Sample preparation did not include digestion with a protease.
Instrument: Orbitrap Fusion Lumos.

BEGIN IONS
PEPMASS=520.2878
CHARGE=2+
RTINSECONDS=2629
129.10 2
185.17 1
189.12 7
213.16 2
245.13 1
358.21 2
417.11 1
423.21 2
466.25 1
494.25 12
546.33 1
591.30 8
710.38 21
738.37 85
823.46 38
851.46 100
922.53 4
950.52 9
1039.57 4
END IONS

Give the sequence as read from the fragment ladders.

The precursor ion at m/z 520.2878 carries charge 2+, so its neutral mass is 1038.561 Da.

The b-ion series, read from the N-terminus, with a start of 1.007 (one proton):
b 423.21: +422.20 = a stretch that the mass alone does not identify
b 494.25: +71.04 = A
b 591.30: +97.05 = P
b 738.37: +147.07 = F
b 851.46: +113.09 = L/I
b 950.52: +99.06 = V
Remainder from the last b ion to MH+ minus water: 71.04 = A

So far the sequence reads <gap 422.20>APFLVA, with masses in place of the unread parts. Read L as L or I.

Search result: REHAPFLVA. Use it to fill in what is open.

Gap 422.20 -> REH (422.203)
Its calculated mass is 1038.561 Da, and the precursor gives 1038.561.

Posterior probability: 99%
Identified fragments: 851.46 b7, 738.37 b6, 823.46 a7, 710.38 a6, 494.25 b4, 950.52 b8, 591.30 b5, 189.12 y2, 1039.57 precursor, 922.53 a8, 423.21 b3, 358.21 internal-PFL, 213.16 internal-LV, 185.17 internal-LV-CO, 466.25 a4, 546.33 y5, 245.13 internal-PF